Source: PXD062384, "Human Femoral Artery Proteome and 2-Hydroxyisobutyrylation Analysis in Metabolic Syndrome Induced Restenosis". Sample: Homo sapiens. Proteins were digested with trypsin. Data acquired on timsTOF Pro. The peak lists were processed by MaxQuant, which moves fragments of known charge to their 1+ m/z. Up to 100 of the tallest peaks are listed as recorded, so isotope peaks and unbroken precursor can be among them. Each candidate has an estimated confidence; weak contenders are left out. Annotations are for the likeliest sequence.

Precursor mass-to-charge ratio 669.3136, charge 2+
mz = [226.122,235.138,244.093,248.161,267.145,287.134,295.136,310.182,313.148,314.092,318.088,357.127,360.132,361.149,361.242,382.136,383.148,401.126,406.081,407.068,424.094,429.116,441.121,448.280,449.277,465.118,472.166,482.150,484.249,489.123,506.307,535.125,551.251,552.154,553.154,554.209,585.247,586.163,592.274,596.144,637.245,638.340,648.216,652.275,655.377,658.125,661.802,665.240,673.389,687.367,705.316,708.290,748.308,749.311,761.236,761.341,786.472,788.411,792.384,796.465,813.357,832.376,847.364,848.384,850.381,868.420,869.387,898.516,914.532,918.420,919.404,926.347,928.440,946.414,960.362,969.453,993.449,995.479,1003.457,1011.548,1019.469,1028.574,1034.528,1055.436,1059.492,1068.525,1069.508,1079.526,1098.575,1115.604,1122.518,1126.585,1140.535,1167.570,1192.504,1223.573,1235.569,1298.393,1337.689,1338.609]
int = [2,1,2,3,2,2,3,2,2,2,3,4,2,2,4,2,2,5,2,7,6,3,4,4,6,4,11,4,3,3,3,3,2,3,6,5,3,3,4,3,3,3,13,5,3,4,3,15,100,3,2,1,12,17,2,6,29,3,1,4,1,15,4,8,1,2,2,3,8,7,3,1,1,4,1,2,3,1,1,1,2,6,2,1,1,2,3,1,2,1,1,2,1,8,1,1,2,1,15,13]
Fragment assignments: 673.389: y6 | 786.472: y7 | 665.240: b5 | 648.216: b5-17 | 914.532: y8 | 407.068: b3-17 | 1028.574: y9 | 424.094: b3 | 361.242: y3 | 448.280: y4 | 552.154: b4 | 535.125: b4-17 | 637.245: a5 | 655.377: y6-18 | 248.161: y2 | 406.081: b3-18 | 313.148: int PQS | 1098.575: y10-17 | 1115.604: y10 | 960.362: b8-17 | 1011.548: y9-17
Peptide call: C[+119.0041]SNQLPQSITK
Certainty: 90%
Molecular formula: C53H92N16O20S2
Precursor mass error: +0.8 ppm
Explained intensity: 43%
Backbone bonds with an ion: 8 of 10
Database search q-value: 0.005
Protein match: Fibrillin-1 (FBN1, P35555)
Protein's organism: Homo sapiens
Order taken from the database: P6-Q7, T10-K11